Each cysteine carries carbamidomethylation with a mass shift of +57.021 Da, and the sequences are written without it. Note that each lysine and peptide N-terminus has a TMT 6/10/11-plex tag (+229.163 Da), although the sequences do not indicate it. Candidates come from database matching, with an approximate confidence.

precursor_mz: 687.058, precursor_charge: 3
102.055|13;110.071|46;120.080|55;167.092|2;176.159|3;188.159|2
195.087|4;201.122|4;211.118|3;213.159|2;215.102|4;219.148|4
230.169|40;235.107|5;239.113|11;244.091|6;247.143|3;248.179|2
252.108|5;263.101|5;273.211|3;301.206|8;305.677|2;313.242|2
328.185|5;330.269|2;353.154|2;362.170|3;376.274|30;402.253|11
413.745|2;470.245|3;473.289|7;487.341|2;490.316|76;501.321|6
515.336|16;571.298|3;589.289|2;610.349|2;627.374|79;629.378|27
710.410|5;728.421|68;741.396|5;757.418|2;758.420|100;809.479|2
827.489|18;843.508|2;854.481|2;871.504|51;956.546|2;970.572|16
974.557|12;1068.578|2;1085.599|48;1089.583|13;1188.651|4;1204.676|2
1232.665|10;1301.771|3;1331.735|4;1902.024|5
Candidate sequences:
#1 ATLNELVDFVTHNK: 99%
Mods: only the fixed ones; Intensity explained: 95%; Bond coverage: 13 of 13; Observed mass: 2058.152 Da; Order not fixed by the main ion series: none
Annotation: 102.055: immonium E, 110.071: immonium H, 120.080: immonium F, 201.122: internal VT, 211.118: internal TH-CO, 213.159: internal LV, 215.102: internal VD, 219.148: internal FV-CO, 230.169: whole tag, 235.107: internal DF-CO, 239.113: internal TH, 244.091: internal NE, 247.143: internal FV, 252.108: internal HN, 263.101: internal DF, 273.211: a(1), 301.206: b(1), 305.677: y(3)-NH3++, 328.185: internal LVD, 353.154: internal THN, 362.170: internal VDF, 376.274: y(1), 402.253: b(2), 473.289: y(2)-NH3, 487.341: a(3), 490.316: y(2), 515.336: b(3), 610.349: y(3)-NH3, 627.374: y(3), 629.378: b(4), 710.410: y(4)-H2O, 728.421: y(4), 741.396: b(5)-NH3, 758.420: b(5), 809.479: y(5)-H2O, 827.489: y(5), 843.508: a(6), 854.481: b(6)-NH3, 871.504: b(6), 956.546: y(6)-H2O, 970.572: b(7), 974.557: y(6), 1068.578: b(8)-NH3, 1085.599: b(8), 1089.583: y(7), 1188.651: y(8), 1204.676: a(9), 1232.665: b(9), 1331.735: b(10)

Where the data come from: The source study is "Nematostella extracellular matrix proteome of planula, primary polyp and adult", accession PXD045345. The origin of the sample is Nematostella vectensis. Recorded for this sample: material: decellularized mesoglea (extracellular matrix). Protease used: trypsin. Instrument used: Q Exactive.